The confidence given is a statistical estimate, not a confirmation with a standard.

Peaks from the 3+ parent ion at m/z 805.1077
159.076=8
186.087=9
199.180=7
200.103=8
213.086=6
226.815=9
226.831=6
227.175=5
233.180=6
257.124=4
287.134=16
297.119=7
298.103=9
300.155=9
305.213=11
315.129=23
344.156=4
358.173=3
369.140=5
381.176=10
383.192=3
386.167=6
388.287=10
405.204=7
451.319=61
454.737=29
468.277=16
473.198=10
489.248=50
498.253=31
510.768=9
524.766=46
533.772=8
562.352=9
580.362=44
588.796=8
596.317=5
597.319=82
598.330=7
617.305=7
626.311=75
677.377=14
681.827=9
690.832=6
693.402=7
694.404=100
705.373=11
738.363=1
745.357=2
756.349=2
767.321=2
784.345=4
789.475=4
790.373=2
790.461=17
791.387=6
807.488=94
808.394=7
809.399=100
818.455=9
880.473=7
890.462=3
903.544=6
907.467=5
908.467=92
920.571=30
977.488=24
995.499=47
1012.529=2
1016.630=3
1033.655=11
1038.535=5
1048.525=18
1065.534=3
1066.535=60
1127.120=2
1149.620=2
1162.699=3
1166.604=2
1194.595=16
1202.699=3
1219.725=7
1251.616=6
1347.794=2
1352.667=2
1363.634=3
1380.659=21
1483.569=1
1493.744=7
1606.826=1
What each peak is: 451.32 y1 | 580.36 y2 | 694.40 y3 | 807.49 y4 | 920.57 y5 | 1033.66 y6 | 1162.70 y7 | 1219.73 y8 | 468.28 b1 | 597.32 b2 | 809.40 b4 | 908.47 b5 | 995.50 b6 | 1066.54 b7 | 1194.60 b8 | 1251.62 b9 | 1380.66 b10 | 1493.74 b11 | 1606.83 b12 | 562.35 y2-H2O | 677.38 y3-NH3 | 789.48 y4-H2O | 790.46 y4-NH3 | 903.54 y5-NH3 | 1016.63 y6-NH3 | 1202.70 y8-NH3 | 791.39 b4-H2O | 890.46 b5-H2O | 977.49 b6-H2O | 1048.53 b7-H2O | 1363.63 b10-NH3 | 880.47 a5 | 1038.54 a7 | 1166.60 a8 | 1352.67 a10 | 159.08 int. SA | 186.09 int. QG | 199.18 int. LI-CO | 200.10 int. AQ | 213.09 int. PD | 227.18 int. LI | 257.12 int. AQG | 287.13 int. SAQ | 297.12 int. QGE-H2O | 300.16 int. GEL | 315.13 int. QGE | 344.16 int. SAQG | 386.17 int. AQGE | 305.21 intact tag
Call: (tmtpro)-YEPDVSAQGELILNEK(tmtpro) [0.99]
Precursor mass error: -0.9 ppm | Bonds covered: 14 of 15 | Order not shown by the fragments: P3-D4

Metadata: Proteins were subjected to digestion with trypsin. Acquisition instrument: Orbitrap Fusion Lumos.